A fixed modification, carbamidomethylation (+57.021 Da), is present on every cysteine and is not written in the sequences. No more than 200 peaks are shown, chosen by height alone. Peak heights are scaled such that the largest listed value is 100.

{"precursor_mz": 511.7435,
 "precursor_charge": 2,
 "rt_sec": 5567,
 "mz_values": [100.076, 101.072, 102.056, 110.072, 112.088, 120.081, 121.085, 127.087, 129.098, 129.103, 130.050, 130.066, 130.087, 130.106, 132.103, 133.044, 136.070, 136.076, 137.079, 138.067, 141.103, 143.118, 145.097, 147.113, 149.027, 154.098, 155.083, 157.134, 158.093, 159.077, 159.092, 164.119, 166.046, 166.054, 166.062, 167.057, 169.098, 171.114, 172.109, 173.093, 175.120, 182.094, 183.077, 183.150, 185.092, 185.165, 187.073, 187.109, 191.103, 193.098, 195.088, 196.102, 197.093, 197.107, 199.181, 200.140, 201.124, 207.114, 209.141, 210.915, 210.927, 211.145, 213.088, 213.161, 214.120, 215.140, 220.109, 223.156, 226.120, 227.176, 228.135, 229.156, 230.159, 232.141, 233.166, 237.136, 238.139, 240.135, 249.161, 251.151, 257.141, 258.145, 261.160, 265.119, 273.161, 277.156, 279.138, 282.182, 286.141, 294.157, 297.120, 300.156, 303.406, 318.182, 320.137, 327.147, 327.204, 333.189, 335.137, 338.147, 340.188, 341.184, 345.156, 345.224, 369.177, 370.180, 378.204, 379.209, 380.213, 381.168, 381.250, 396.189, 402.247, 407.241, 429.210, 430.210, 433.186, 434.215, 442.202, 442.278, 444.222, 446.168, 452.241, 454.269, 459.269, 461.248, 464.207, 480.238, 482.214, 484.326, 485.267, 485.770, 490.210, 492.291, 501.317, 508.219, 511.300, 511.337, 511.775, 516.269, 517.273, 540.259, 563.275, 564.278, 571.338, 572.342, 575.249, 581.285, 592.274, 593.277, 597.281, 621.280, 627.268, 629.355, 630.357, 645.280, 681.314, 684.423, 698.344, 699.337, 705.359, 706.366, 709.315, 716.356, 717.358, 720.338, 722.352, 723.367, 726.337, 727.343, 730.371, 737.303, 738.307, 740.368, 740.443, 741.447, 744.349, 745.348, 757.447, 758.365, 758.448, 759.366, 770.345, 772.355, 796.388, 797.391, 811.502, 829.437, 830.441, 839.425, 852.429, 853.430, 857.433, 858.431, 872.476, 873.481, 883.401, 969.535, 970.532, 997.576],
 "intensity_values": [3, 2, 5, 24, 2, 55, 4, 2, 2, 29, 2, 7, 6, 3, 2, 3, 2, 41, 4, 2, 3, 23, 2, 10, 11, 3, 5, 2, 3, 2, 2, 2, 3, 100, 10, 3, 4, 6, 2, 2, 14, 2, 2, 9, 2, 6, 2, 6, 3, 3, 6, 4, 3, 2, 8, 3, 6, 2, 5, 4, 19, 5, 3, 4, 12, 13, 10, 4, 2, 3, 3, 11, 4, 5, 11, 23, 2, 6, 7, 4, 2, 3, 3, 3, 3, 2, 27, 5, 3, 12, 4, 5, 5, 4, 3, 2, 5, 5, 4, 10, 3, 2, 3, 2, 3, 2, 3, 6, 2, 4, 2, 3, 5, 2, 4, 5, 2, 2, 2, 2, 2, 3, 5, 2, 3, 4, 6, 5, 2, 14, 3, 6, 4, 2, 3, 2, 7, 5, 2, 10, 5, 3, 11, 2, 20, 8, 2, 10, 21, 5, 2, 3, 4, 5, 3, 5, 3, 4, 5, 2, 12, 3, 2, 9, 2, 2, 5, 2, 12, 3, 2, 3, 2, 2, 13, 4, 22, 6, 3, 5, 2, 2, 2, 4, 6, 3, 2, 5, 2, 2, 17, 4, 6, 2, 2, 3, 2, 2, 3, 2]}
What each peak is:
- y1, 166.054
- immonium Y, 136.076
- y2, 279.138
- immonium H, 110.072
- b2, 237.136
- b6, 744.349
- y2-CH4SO, 215.140
- b3, 294.157
- b6-H2O, 726.337
- b5-H2O, 563.275
- b5, 581.285
- a6, 716.356
- b7, 857.433
- b6 M+1, 745.348
- a2, 209.141
- y1-CH4SO, 102.056
- a7, 829.437
- y6-CH4SO, 722.352
- b4, 480.238
- a4, 452.241
- internal HGW, 381.168
- immonium Y M+1, 137.079
- y1 M+1, 167.057
- internal GWT, 345.156
- b6-H2O M+1, 727.343
- y3-CH4SO, 378.204
- b2 M+1, 238.139
- a6 M+1, 717.358
- internal GWT-H2O, 327.147
- b7 M+1, 858.431
- b7-H2O, 839.425
- immonium W, 159.092
- internal GWTY, 508.219
- y3, 442.202
- a7 M+1, 830.441
- b5-H2O M+1, 564.278
- internal HGWT, 482.214
Candidate sequences:
1. VHGWTYLM(ox)	very high
Molecular formula: C48H67N11O12S | Backbone bonds with an ion: 6 of 7 | Specificity: one end was not made by the enzyme | Order taken from the database: V1-H2

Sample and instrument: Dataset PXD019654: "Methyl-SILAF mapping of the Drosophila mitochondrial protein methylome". organism=Drosophila melanogaster. The protease here was trypsin. How were the ions fragmented? By HCD.